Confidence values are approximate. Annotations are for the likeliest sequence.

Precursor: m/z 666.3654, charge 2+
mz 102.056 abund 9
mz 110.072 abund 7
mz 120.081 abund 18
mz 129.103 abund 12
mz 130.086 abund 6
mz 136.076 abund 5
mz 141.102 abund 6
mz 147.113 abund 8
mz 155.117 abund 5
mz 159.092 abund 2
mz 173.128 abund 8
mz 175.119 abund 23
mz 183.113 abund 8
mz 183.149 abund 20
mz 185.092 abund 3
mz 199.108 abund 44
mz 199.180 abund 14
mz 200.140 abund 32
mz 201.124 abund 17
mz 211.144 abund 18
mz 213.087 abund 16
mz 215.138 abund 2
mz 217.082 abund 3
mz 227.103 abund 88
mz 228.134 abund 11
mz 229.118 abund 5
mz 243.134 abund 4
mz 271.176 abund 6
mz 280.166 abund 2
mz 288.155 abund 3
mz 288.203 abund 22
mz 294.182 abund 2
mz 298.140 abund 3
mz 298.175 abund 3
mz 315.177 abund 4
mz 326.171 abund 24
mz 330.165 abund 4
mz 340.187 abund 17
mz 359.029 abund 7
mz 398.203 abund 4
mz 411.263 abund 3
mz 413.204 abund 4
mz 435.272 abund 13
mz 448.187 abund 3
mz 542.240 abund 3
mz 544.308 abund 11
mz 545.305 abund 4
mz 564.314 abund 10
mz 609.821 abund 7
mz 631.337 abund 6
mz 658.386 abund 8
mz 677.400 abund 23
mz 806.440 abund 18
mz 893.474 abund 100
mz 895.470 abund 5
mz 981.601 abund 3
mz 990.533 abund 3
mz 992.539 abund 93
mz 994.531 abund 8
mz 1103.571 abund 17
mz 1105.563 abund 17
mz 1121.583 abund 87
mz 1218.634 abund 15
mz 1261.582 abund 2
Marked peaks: 175.119 y1 | 288.203 y2 | 435.272 y3 | 564.314 y4 | 677.400 y5 | 806.440 y6 | 893.474 y7 | 992.539 y8 | 1121.583 y9 | 1218.634 y10 | 609.821 y10^2 | 211.144 b2 | 340.187 b3 | 271.176 y2-17 | 1103.571 y9-18 | 183.149 a2 | 199.108 internal PE-28 | 201.124 internal EV-28 | 215.138 internal EL-28 | 217.082 internal SE | 227.103 internal PE | 229.118 internal EV | 243.134 internal EL | 326.171 internal PEV | 330.165 internal SEL | 413.204 internal PEVS | 102.056 E immonium | 120.081 F immonium
Candidates:
- LPEVSELEFIR	0.99
PTMs: none
Molecular formula: C61H98N14O19
Theoretical neutral mass: 1330.7133 Da
Precursor mass error: +2.2 ppm
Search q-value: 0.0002
Protein: Probable glycine dehydrogenase (decarboxylating) subunit 2 (gcvP2, S6A4C1)
Protein positions: 39-49
Order taken from the database: none

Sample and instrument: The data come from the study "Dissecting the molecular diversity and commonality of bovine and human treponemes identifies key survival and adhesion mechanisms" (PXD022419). Recorded for this sample: organism: Treponema pedis; material: cell pellet. The protease here was trypsin. The data come from Q Exactive.